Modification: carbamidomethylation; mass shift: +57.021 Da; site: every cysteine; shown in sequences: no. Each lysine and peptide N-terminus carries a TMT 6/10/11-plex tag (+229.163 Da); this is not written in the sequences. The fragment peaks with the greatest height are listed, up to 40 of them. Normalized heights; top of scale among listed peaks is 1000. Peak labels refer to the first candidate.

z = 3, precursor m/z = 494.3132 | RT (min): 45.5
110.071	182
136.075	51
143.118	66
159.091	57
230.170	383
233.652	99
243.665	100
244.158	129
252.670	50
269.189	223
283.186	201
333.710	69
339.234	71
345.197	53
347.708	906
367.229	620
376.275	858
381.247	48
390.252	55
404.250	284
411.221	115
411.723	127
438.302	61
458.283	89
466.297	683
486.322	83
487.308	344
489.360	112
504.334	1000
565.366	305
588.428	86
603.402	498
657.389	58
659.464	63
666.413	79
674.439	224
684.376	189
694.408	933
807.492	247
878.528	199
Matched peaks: y1 +K = 376.28, y2 +Q = 504.33, y2++ = 252.67, y3 +V = 603.40, y4 +A = 674.44, b1 +H = 367.23, b2 +V = 466.30, b2++ = 233.65, b3 +V = 565.37, b3++ = 283.19, b4 +E = 694.41, b4++ = 347.71, b5 +L = 807.49, b5++ = 404.25, b6 +A = 878.53, y2-H2O = 486.32, y2-NH3 = 487.31, y2-NH3++ = 244.16, a1 = 339.23, a2 = 438.30, a4 = 666.41, imm. H = 110.07, cleaved tag = 230.17
Top candidate: HVVELAVQK - 0.99
Modified residues: only the fixed ones
Chemical formula: C62[13C]8H119N15[15N]2O17
Monoisotopic mass: 1479.9179 Da
Matched intensity: 84%
Bond coverage: 8 of 8
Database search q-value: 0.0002
Taxon: Mus musculus
Residues the ladder does not order: none

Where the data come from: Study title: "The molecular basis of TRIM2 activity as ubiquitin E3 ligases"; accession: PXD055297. Species in the dataset: Homo sapiens and Mus musculus. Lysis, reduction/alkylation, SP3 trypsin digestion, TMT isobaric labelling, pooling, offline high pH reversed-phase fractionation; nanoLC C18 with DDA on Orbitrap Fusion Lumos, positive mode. Peptides were produced with trypsin as the protease. Fragmentation was done with HCD.